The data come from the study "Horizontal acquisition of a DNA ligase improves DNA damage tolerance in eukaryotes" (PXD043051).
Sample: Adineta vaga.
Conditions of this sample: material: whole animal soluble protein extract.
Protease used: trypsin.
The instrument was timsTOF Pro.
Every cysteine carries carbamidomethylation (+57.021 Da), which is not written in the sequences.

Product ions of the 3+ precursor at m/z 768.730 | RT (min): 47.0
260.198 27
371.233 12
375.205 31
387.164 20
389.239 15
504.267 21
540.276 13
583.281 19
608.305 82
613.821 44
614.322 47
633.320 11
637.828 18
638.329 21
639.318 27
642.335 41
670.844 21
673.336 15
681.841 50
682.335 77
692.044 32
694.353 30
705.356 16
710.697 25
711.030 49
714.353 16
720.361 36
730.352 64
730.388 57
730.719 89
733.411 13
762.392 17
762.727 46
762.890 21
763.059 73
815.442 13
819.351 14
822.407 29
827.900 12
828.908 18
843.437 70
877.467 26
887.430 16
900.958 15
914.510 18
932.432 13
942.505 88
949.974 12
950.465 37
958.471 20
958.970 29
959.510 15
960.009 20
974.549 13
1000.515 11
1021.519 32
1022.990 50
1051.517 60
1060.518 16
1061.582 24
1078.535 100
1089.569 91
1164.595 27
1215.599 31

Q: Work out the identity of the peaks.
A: y2 +IK 260.20, y3 +E 389.24, y4 +D 504.27, y6 +TK 733.41, y8 +GS 877.47, y10 +GS 1021.52, y11 +G 1078.54, y12 +H 1215.60, y12^2+ 608.31, y13^2+ +F 681.84, y18^2+ 959.51, y19^3+ +R 692.04, y20^3+ +D 730.39, b3 +DDR 387.16, b5 +PV 583.28, b6 +F 730.35, b7 +L 843.44, b8 +V 942.51, b9 +F 1089.57, b10^2+ +H 613.82, b11^2+ +G 642.34, b12^2+ +G 670.84, b13^2+ +S 714.35, b17^2+ 900.96, b18^2+ +D 958.47, b19^2+ +E 1022.99, y3-H2O 371.23, y11-H2O 1060.52, b11-H2O^2+ 633.32, b13-H2O^2+ 705.36, b16-H2O^2+ 827.90, a7 815.44, a8 914.51, a9 1061.58, prec-H2O^3+ 762.73, prec-NH3^3+ 763.06, b10^2+ 13C 614.32, y20^3+ 13C 730.72, b18^2+ 13C 958.97, y18^2+ 13C 960.01

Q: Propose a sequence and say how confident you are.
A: DDRPVFLVFHGGSGSTKDEIK - 99%